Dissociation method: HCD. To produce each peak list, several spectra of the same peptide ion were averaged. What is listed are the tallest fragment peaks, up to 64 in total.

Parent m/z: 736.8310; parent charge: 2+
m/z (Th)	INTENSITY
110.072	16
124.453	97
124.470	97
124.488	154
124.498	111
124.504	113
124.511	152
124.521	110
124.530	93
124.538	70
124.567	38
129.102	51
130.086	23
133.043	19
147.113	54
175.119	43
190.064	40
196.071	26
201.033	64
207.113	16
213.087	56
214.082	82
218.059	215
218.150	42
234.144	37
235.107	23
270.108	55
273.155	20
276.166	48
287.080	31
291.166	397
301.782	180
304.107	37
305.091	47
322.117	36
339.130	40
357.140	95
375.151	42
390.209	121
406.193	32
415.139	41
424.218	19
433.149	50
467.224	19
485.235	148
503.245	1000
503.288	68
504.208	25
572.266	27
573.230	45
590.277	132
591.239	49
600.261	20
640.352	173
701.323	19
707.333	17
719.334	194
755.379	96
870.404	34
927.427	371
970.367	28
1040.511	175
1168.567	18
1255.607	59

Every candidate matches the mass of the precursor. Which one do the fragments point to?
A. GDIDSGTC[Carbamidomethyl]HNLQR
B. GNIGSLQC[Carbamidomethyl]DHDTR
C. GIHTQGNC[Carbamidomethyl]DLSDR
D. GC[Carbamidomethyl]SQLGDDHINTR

Option D. Matching the b and y ions to the spectrum gives 1 for A, 2 for B, 1 for C and 15 for D.

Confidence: very high
Ion assignments: y8 at 927.427, b2 at 218.059, y9 at 1040.511, y5 at 640.352, y3 at 390.209, y6 at 755.379, y4 at 503.288, y11 at 1255.607, b4 at 433.149, y2 at 276.166, b3 at 305.091, y1 at 175.119, b4-H2O at 415.139, a2 at 190.064, y7 at 870.404, b3-H2O at 287.080, b9 at 970.367, immonium C(cam) at 133.043, y10 at 1168.567, immonium H at 110.072